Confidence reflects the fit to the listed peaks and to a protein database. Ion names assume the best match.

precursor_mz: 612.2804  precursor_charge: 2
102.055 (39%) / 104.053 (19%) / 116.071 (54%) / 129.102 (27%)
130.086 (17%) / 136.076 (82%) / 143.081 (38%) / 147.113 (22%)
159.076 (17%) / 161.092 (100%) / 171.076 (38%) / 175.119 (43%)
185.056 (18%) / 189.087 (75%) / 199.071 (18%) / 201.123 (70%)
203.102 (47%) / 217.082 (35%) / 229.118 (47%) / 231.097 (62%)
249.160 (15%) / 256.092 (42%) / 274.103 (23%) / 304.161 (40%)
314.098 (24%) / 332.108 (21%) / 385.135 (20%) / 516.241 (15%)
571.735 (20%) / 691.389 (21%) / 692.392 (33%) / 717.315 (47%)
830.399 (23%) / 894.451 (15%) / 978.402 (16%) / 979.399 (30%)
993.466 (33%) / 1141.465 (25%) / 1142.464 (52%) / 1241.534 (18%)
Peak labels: 175.12 = y1, 304.16 = y2, 516.24 = y4, 717.32 = y6, 830.40 = y7, 993.47 = y8, 231.10 = b2, 203.10 = a2, 102.06 = immonium E, 136.08 = immonium Y
Peptide: TEYLSNPDER (99%)
PTMs: none; Monoisotopic mass: 1222.5466 Da; Precursor error: -0.3 ppm; Explained intensity: 31%; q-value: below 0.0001; Order not shown by the fragments: T1-E2, S5-N6, P7-D8

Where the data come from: The specimen is from Drosophila melanogaster. The enzyme used for digestion was trypsin. Instrument = Q Exactive; fragmentation = HCD.